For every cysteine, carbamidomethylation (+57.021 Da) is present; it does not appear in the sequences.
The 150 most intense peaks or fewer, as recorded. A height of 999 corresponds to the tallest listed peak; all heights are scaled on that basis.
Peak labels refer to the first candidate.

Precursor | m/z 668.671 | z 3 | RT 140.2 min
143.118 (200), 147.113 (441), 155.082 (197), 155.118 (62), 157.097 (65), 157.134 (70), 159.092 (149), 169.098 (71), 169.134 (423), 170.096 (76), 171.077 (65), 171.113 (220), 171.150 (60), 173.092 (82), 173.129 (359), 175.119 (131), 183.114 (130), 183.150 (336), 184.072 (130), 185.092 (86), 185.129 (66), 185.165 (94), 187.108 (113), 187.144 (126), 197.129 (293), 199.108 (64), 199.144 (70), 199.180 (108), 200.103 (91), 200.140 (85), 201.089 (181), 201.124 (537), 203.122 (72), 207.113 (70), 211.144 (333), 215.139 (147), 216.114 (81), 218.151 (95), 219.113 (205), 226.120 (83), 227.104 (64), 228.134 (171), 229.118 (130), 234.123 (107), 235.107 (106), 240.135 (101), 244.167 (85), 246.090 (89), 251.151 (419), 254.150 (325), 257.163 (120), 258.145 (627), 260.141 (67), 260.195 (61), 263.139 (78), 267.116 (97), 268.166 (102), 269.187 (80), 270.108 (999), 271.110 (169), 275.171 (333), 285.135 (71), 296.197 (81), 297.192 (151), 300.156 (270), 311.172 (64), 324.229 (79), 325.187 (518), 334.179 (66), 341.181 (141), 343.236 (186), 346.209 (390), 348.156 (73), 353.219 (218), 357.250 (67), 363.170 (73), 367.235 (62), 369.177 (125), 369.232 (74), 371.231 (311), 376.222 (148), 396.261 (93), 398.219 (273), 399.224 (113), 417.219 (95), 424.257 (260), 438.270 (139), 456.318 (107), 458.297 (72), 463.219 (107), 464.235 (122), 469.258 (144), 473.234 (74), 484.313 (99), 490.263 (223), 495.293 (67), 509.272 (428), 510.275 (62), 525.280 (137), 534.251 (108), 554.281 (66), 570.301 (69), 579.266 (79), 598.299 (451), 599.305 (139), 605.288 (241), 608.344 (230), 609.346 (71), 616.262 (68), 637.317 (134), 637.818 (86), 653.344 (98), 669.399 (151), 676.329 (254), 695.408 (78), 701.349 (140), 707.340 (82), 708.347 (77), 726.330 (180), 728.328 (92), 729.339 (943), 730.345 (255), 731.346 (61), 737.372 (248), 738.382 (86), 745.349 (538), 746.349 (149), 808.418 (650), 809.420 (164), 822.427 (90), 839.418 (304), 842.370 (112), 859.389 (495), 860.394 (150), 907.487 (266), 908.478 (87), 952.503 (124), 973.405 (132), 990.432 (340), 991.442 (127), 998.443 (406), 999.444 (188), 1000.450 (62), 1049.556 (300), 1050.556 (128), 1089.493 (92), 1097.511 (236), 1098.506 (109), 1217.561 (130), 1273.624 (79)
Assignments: 147.113 is y1 +K; 275.171 is y2 +Q; 346.209 is y3 +A; 509.272 is y4 +Y; 608.344 is y5 +V; 808.418 is y7 +AE; 907.487 is y8 +V; 251.151 is b2 +LH; 398.219 is b3 +F; 469.258 is b4 +A; 598.299 is b5 +E; 729.339 is b6 +M; 998.443 is b9 +PGD; 1097.511 is b10 +V; 257.163 is y2-H2O; 258.145 is y2-NH3; 570.301 is a5; 701.349 is a6; 270.108 is int. PGD; 300.156 is int. VAE; 334.179 is int. VYA; 348.156 is int. FAE; 369.177 is int. PGDV; 399.224 is int. VVAE; 463.219 is int. AEVY; 271.110 is int. PGD 13C; 510.275 is y4 13C; 599.305 is b5 13C; 609.346 is y5 13C; 730.345 is b6 13C; 731.346 is b6 13C2; 809.420 is y7 13C; 999.444 is b9 13C; 1000.450 is b9 13C2; 1098.506 is b10 13C
ID: LHFAEMPGDVVAEVYAQK
Match probability: 99%
Chemical formula: C91H138N22O27S | Calculated monoisotopic mass: 2002.9822 Da | Bond coverage: 13 of 17 | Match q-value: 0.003 | Neutral mass: 2002.991 Da

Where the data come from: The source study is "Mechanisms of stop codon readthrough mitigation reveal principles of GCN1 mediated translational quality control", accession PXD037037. The study's record names Caenorhabditis elegans and Homo sapiens. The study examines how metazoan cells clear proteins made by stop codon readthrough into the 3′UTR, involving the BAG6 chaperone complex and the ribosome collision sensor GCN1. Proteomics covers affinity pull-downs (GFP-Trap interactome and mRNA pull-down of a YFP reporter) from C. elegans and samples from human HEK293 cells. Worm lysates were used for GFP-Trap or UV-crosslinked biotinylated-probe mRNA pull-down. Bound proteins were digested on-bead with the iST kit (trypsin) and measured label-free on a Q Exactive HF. Digestion of the proteins employed trypsin. Note that the data were acquired on Q Exactive HF with HCD fragmentation.